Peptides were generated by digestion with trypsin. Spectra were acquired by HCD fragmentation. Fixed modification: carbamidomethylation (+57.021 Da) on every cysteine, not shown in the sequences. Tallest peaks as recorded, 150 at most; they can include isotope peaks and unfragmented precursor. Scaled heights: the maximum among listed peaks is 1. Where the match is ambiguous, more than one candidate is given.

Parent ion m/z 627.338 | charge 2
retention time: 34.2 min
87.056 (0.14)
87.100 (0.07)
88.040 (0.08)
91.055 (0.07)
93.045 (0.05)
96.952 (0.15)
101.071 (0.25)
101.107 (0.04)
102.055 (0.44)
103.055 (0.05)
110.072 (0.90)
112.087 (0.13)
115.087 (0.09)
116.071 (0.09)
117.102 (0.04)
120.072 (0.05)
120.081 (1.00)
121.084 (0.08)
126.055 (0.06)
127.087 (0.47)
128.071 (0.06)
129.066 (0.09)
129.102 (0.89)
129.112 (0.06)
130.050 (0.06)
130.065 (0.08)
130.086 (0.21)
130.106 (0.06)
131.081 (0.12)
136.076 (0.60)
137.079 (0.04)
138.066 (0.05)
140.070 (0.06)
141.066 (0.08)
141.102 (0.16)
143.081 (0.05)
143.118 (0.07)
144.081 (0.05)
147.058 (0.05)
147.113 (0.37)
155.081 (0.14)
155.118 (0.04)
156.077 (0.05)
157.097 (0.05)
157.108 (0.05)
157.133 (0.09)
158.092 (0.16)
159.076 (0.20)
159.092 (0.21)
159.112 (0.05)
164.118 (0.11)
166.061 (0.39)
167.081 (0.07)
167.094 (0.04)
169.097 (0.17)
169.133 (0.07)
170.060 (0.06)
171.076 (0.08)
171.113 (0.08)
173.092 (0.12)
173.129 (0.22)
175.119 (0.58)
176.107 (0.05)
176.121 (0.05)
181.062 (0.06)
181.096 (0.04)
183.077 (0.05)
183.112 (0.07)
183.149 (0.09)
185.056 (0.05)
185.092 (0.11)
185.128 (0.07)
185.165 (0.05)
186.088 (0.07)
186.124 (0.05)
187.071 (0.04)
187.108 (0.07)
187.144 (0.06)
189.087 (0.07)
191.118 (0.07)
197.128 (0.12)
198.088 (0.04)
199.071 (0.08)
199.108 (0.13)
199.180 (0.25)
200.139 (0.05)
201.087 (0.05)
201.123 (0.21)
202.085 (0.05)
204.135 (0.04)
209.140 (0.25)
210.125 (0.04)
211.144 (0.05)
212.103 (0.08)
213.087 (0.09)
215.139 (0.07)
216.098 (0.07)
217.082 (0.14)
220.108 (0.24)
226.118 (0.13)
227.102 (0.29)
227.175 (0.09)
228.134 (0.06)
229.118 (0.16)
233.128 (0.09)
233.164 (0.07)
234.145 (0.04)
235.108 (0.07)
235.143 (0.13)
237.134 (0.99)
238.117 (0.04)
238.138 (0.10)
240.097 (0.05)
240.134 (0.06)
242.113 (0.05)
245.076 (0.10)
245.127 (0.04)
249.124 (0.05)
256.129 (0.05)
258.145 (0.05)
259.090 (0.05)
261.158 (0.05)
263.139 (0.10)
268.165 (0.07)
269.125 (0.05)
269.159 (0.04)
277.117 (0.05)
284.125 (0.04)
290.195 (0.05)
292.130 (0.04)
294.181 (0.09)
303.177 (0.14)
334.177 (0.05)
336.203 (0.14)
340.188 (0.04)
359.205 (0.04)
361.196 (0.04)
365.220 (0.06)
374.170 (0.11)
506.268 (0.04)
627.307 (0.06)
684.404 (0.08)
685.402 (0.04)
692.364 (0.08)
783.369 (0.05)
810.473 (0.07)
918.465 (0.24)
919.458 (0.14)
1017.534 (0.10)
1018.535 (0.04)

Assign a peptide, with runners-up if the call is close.
VHVPEFLEQR (high, 95%)

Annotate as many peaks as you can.
175.12 is y1; 303.18 is y2; 918.47 is y7; 1017.53 is y8; 237.13 is b2; 336.20 is b3; 157.11 is y1-H2O; 158.09 is y1-NH3; 209.14 is a2; 374.17 is internal PEF; 101.07 is immonium Q; 102.06 is immonium E; 110.07 is immonium H; 112.09 is immonium R-NH3; 120.08 is immonium F; 129.11 is immonium R; 121.08 is immonium F 13C; 176.12 is y1 13C; 238.14 is b2 13C; 1018.54 is y8 13C